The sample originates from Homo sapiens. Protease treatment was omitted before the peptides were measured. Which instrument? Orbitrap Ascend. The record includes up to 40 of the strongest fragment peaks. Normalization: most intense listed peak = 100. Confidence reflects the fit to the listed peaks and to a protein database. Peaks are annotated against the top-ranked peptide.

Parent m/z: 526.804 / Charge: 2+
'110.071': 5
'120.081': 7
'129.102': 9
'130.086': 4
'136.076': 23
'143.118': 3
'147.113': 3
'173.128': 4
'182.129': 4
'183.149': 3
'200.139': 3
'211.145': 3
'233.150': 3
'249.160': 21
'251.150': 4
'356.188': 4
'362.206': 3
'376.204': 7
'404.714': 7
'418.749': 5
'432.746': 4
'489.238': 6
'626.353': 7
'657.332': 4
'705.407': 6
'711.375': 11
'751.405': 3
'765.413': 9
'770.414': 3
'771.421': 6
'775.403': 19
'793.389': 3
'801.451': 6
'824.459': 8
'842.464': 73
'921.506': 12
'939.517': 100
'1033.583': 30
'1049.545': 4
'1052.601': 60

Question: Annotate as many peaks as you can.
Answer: 705.407 y6 | 842.464 y7 +H | 939.517 y8 +P | 211.145 b2 +IP | 765.413 b6 | 432.746 b7^2 +V | 921.506 b8 +G | 183.149 a2 | 1052.601 parent | 751.405 int PHRFNV | 110.071 Imm-H | 120.081 Imm-F

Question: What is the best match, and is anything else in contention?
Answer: IPHRFNVGL
Reliability: 0.99